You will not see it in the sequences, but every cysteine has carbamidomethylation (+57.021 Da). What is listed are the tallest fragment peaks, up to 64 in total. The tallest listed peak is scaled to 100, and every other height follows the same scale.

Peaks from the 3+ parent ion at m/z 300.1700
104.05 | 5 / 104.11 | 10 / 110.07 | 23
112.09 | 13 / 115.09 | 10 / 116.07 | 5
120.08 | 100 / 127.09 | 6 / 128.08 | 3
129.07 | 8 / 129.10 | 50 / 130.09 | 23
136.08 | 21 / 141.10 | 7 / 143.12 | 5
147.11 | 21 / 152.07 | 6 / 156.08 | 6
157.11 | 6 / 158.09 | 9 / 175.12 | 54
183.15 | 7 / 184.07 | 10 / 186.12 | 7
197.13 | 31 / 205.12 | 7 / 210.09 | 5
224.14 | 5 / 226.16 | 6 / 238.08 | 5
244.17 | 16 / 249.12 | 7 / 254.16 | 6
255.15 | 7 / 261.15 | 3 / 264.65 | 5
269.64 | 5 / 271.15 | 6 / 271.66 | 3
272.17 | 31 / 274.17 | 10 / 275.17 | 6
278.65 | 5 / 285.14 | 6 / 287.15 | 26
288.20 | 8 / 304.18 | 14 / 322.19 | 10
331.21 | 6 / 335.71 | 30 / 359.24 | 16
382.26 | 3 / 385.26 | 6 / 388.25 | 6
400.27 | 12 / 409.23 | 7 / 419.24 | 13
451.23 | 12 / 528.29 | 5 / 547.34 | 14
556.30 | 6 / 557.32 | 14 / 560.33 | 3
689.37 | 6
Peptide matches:
#1 QLTHFPR, strong, 90%
Modified residues: none; Molecular formula: C41H63N13O10; Calculated monoisotopic mass: 897.4821 Da; Precursor mass error: +6.8 ppm; Share of listed intensity explained: 34%; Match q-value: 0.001
Ion assignments:
imm F: 120.08
y1: 175.12
y2: 272.17
imm H: 110.07
imm R-17: 112.09
y3: 419.24
y1-17: 158.09
y2-17: 255.15
y1-18: 157.11
y4: 556.30
y2-18: 254.16
y4^2: 278.65
b2-18: 224.14

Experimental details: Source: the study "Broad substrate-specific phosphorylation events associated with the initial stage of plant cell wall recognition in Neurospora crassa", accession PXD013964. The analysed material came from Neurospora crassa. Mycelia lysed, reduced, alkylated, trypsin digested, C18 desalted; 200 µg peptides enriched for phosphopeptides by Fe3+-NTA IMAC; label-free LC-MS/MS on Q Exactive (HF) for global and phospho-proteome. Conditions of this sample: strain: FGSC 2489; genotype: wild type; medium: Vogel's salts, pre-grown on 2% sucrose; treatment: D-xylose; dose: 2 mM; time: 2 minute. Digestion of the proteins employed trypsin.